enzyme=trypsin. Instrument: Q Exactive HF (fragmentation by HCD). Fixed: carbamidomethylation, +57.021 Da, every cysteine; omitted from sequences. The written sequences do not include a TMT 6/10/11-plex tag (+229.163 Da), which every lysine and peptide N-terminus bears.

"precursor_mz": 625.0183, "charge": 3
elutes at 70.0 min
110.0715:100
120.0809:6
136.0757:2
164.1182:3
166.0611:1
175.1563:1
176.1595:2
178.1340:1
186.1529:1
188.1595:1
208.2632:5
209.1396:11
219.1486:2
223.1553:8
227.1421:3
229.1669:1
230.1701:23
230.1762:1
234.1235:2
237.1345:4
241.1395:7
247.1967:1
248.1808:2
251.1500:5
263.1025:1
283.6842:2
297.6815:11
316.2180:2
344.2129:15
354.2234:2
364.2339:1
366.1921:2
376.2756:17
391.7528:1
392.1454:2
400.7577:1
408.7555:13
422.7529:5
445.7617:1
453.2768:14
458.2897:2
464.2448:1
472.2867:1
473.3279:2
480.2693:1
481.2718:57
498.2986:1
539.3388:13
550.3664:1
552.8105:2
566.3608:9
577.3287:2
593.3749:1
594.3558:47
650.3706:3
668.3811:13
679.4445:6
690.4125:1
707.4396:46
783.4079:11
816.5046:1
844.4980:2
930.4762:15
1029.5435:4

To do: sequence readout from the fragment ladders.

The precursor is at m/z 625.0183, its charge is 3+, and its neutral mass is 1872.033 Da.

Reading from the C-terminal end, the y series starts at water plus a proton (19.018):
y1 376.2756: +357.2578 = K(+229.16)
y2 539.3388: +163.0632 = Y
y3 668.3811: +129.0423 = E
y4 783.4079: +115.0268 = D
y5 930.4762: +147.0683 = F
y6 1029.5435: +99.0673 = V
MH+ - last y ion: 843.50 = an unread stretch

b ladder from the N-terminus, baseline proton = 1.007:
b1 344.2129: +343.2056 = N with the terminal +229.16
b2 481.2718: +137.0589 = H
b3 594.3558: +113.0840 = L/I
b4 707.4396: +113.0838 = L/I
b5 844.4980: +137.0584 = H

Assigned peptide NHLLHVFDEYK, theoretical mass 1872.030 Da. Note that the steps do not separate L from I.

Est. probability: 0.99
What each peak is: 110.07 [imm H]; 120.08 [imm F]; 136.08 [imm Y]; 209.14 [internal HV-CO]; 223.16 [internal HL-CO]; 230.17 [intact tag]; 237.13 [internal HV]; 241.14 [b2++]; 251.15 [internal HL]; 263.10 [internal FD]; 297.68 [b3++]; 316.22 [a1+]; 344.21 [b1+]; 354.22 [b4++]; 364.23 [internal HLL]; 376.28 [y1+]; 392.15 [internal FDE]; 422.75 [b5++]; 453.28 [a2+]; 464.24 [b2-NH3+]; 472.29 [b6++]; 481.27 [b2+]; 539.34 [y2+]; 566.36 [a3+]; 577.33 [b3-NH3+]; 594.36 [b3+]; 650.37 [y3-H2O+]; 668.38 [y3+]; 679.44 [a4+]; 690.41 [b4-NH3+]; 707.44 [b4+]; 783.41 [y4+]; 816.50 [a5+]; 844.50 [b5+]; 930.48 [y5+]; 1029.54 [y6+]